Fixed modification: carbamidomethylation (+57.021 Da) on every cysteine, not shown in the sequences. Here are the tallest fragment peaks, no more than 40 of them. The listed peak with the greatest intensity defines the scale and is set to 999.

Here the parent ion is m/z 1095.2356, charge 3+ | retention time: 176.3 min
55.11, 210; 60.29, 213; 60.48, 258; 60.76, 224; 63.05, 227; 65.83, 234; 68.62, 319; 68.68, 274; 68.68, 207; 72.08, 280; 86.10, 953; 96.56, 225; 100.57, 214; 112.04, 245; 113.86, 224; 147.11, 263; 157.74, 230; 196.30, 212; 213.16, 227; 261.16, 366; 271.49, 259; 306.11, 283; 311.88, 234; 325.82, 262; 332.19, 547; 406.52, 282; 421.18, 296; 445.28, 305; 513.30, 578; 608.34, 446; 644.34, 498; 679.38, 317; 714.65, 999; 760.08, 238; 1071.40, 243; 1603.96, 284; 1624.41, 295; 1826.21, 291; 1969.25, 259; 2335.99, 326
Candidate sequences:
  VITQAMPTTDSIAELYTSADQIALAAYLANK: 0.90
Modified residues: none
Formula: C145H235N35O49S
Explained intensity: 37%
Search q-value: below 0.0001
From protein: Protein transporter SEC24 (CNAG_06773, J9VG05)
Species: Cryptococcus neoformans
Precursor neutral mass: 3282.685 Da
Stretches of unproven order: V1-I2, T3-A5, P7-A25
Assigned peaks: 86.10 (L/I immonium); 513.30 (b5); 332.19 (y3); 644.34 (b6); 608.34 (y5); 261.16 (y2); 679.38 (y6); 445.28 (y4); 72.08 (V immonium); 147.11 (y1); 213.16 (b2)

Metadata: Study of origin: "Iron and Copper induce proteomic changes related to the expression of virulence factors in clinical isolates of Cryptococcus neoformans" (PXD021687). Sample: Cryptococcus neoformans VNI. Sample conditions: strain: clinical isolate 2807 (VNI); material: cytoplasmic protein extract of yeast cells; medium: minimal medium. enzyme=trypsin. The mass spectrometer was Q Exactive HF.